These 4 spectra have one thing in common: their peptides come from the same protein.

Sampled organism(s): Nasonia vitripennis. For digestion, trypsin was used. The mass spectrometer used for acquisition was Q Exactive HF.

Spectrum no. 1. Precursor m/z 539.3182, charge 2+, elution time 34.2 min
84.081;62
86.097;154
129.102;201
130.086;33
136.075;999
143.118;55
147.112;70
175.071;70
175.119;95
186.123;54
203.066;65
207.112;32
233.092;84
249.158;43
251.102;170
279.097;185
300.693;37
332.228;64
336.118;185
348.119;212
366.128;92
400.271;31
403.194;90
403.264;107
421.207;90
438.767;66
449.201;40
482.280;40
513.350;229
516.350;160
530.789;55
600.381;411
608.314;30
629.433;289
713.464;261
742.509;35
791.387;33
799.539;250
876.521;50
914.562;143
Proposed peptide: YDGIILAGKK
Estimated confidence: 99%
Alternatives: none
Peak identities:
| m/z | ion |
|---|---|
| 84.081 | imm. K-NH3 |
| 86.097 | imm. L/I |
| 129.102 | y1-H2O |
| 130.086 | y1-NH3 |
| 136.075 | imm. Y |
| 147.112 | y1 |
| 186.123 | internal GK |
| 251.102 | a2 |
| 279.097 | b2 |
| 332.228 | y3 |
| 336.118 | b3 |
| 400.271 | y8²⁺ |
| 403.264 | y4 |
| 421.207 | a4 |
| 449.201 | b4 |
| 516.350 | y5 |
| 629.433 | y6 |
| 742.509 | y7 |
| 799.539 | y8 |
| 914.562 | y9 |
Probable second peptide in the scan: DSYLSPIKR [z=2] - y1 175.119, b2 203.066, b3 366.128, y4 513.350, y5 600.381, y6 713.464, y7 876.521

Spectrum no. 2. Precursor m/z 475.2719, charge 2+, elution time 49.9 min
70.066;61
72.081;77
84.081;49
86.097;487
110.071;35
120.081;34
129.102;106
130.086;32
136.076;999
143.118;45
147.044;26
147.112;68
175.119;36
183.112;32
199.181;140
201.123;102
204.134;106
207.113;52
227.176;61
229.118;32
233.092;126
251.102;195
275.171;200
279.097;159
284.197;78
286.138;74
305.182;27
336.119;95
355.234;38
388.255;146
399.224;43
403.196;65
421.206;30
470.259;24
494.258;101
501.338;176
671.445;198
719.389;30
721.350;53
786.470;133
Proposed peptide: YDGIILAGK
Estimated confidence: 99%
Alternatives: none
Peak identities:
| m/z | ion |
|---|---|
| 84.081 | imm. K-NH3 |
| 86.097 | imm. L/I |
| 129.102 | y1-H2O |
| 130.086 | y1-NH3 |
| 136.076 | imm. Y |
| 147.112 | y1 |
| 199.181 | internal II-CO |
| 204.134 | y2 |
| 227.176 | internal II |
| 251.102 | a2 |
| 275.171 | y3 |
| 279.097 | b2 |
| 284.197 | internal GII |
| 286.138 | internal DGI |
| 336.119 | b3 |
| 355.234 | internal ILAG |
| 388.255 | y4 |
| 399.224 | internal DGII |
| 501.338 | y5 |
| 671.445 | y7 |
| 786.470 | y8 |

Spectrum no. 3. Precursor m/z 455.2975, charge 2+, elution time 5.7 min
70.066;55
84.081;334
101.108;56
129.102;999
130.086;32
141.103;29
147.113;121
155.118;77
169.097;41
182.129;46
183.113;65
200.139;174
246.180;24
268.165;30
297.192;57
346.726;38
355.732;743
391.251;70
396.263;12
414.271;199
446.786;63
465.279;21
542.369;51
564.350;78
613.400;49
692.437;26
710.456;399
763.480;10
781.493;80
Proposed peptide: KAPAKPAVK
Estimated confidence: 99%
Alternatives: none
Peak identities:
| m/z | ion |
|---|---|
| 70.066 | imm. P |
| 84.081 | imm. K-NH3 |
| 101.108 | a1 |
| 129.102 | y1-H2O |
| 130.086 | y1-NH3 |
| 141.103 | internal AP-CO |
| 147.113 | y1 |
| 169.097 | internal AP |
| 182.129 | b2-H2O |
| 183.113 | b2-NH3 |
| 200.139 | b2 |
| 246.180 | y2 |
| 268.165 | internal PAV |
| 297.192 | b3 |
| 355.732 | y7²⁺ |
| 391.251 | y8²⁺ |
| 396.263 | y4-H2O |
| 414.271 | y4 |
| 446.786 | precursor-NH3²⁺ |
| 465.279 | internal PAKPA |
| 542.369 | y5 |
| 564.350 | internal PAKPAV |
| 613.400 | y6 |
| 710.456 | y7 |
| 763.480 | b8 |
| 781.493 | y8 |

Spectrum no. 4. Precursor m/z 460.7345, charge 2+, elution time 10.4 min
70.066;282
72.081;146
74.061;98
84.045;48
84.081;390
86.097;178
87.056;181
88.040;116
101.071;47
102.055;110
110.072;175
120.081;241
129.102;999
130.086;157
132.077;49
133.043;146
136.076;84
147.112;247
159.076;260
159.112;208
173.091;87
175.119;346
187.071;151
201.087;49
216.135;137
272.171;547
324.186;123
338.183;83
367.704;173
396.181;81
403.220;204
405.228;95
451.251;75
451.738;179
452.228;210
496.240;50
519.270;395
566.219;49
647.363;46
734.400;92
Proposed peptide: DASKNVMR
Estimated confidence: 99%
Alternatives: none
Peak identities:
| m/z | ion |
|---|---|
| 72.081 | imm. V |
| 84.081 | imm. K-NH3 |
| 87.056 | imm. N |
| 88.040 | a1 |
| 159.076 | a2 |
| 175.119 | y1 |
| 187.071 | b2 |
| 324.186 | y5²⁺ |
| 367.704 | y6²⁺ |
| 403.220 | y7²⁺ |
| 405.228 | y3 |
| 519.270 | y4 |
| 647.363 | y5 |
| 734.400 | y6 |

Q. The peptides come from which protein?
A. 60S ribosomal protein L11 (100123320, A0A7M7G8J5).

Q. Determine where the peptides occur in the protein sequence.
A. KAPAKPAVK (6-14), DASKNVMR (22-29), YDGIILAGK (186-194), YDGIILAGKK (186-195).

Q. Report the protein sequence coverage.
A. The coverage comes to 27 of 195 residues, or 14%.